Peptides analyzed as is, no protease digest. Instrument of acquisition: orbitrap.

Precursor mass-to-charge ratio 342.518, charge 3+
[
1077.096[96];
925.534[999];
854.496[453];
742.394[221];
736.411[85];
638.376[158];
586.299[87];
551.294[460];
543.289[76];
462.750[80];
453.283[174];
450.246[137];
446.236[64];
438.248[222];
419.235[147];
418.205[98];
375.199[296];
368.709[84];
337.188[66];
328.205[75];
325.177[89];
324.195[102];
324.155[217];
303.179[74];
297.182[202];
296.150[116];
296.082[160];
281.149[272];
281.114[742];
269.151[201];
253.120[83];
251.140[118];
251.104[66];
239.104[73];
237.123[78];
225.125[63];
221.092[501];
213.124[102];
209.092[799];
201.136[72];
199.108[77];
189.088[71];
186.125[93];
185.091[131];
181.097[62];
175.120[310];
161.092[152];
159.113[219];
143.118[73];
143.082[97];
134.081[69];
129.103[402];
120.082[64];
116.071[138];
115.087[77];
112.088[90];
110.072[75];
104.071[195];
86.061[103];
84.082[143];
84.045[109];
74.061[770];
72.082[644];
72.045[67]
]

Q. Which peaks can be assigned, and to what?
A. 74.061 -> a1 | 84.045 -> Q-17 immonium | 84.082 -> K-17 immonium | 112.088 -> R-17 immonium | 120.082 -> F immonium | 161.092 -> a2 | 175.120 -> y1 | 189.088 -> b2 | 303.179 -> y2 | 368.709 -> y6(2+) | 419.235 -> y7(2+) | 450.246 -> y3 | 462.750 -> y8(2+) | 551.294 -> y4 | 736.411 -> y6

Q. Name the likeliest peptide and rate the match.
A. TSTGKTFQR, confident

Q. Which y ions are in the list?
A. y1, y2, y3, y4, y6, y7 and y8.

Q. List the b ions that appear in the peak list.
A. b2.

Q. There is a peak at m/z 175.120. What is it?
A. m/z 175.120 corresponds to y1, i.e. the last residue (R), charge 1+.

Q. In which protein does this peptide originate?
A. Ubiquitin carboxyl-terminal hydrolase 24 (USP24, Q9UPU5), residues 2550 to 2558.